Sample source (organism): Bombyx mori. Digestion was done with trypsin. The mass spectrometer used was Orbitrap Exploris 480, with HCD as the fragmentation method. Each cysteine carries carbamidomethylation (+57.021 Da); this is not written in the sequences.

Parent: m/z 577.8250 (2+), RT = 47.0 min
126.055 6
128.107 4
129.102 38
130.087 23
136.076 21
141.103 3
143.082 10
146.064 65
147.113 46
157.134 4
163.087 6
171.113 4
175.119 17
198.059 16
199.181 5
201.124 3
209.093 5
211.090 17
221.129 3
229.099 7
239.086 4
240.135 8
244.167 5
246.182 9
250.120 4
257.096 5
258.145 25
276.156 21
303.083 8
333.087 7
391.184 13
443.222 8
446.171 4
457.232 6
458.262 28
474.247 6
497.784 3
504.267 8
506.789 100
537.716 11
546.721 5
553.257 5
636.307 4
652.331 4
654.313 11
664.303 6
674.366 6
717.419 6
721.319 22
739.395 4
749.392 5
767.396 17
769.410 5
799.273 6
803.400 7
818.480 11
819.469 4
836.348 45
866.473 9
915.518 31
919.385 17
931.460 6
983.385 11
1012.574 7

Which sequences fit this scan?
AAPPTEQTLVK
Certainty: 0.99
Other possibilities: none

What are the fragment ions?
ion	m/z
y9++	506.79
y1	147.11
y1-H2O	129.10
y8	915.52
y8++	458.26
y1-NH3	130.09
PPTEQT internal	654.31
b2	143.08
y2	246.18
b3	240.14
y9	1012.57
y6	717.42
y9-H2O++	497.78